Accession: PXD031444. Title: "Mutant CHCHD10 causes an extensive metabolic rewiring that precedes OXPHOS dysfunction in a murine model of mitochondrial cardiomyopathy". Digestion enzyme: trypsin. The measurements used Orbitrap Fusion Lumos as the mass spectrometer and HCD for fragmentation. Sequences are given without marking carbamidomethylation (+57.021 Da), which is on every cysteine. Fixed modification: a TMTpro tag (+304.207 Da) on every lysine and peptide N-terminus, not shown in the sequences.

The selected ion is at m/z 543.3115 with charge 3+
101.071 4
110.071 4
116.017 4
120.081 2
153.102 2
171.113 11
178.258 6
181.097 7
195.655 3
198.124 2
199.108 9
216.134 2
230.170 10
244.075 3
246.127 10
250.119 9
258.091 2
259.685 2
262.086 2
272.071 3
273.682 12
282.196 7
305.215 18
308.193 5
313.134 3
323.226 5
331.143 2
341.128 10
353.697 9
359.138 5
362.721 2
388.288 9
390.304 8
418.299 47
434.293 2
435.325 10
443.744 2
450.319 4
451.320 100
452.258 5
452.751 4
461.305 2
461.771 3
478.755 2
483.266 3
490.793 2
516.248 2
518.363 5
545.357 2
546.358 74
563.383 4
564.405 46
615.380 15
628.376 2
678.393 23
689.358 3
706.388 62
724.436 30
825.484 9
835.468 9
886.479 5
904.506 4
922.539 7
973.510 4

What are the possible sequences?
1) LQCPTCIK: 99%

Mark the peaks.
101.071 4 immonium Q
110.071 4 unknown
116.017 4 unknown
120.081 2 unknown
153.102 2 unknown
171.113 11 int PT-28
178.258 6 unknown
181.097 7 int PT-18
195.655 3 unknown
198.124 2 unknown
199.108 9 int PT
216.134 2 unknown
230.170 10 unknown
244.075 3 int TC-18
246.127 10 unknown
250.119 9 unknown
258.091 2 int CP
259.685 2 unknown
262.086 2 int TC
272.071 3 unknown
273.682 12 unknown
282.196 7 unknown
305.215 18 cleaved tag
308.193 5 unknown
313.134 3 unknown
323.226 5 unknown
331.143 2 unknown
341.128 10 int CPT-18
353.697 9 unknown
359.138 5 int CPT
362.721 2 y3(2+)
388.288 9 unknown
390.304 8 a1
418.299 47 b1
434.293 2 y1-17
435.325 10 unknown
443.744 2 unknown
450.319 4 unknown
451.320 100 y1
452.258 5 unknown
452.751 4 unknown
461.305 2 unknown
461.771 3 y5(2+)
478.755 2 unknown
483.266 3 unknown
490.793 2 unknown
516.248 2 unknown
518.363 5 a2
545.357 2 unknown
546.358 74 b2
563.383 4 unknown
564.405 46 y2
615.380 15 unknown
628.376 2 unknown
678.393 23 a3
689.358 3 b3-17
706.388 62 b3
724.436 30 y3
825.484 9 y4
835.468 9 unknown
886.479 5 b5-18
904.506 4 unknown
922.539 7 y5
973.510 4 unknown

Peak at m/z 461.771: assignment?
m/z 461.771, ion y5(2+), the last 5 residues (PTCIK), charge 2+.

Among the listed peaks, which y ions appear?
y1, y2, y3, y4 and y5.

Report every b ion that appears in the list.
b1, b2 and b3.

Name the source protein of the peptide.
Methionine aminopeptidase 1 (Metap1, Q8BP48), residues 20 to 27.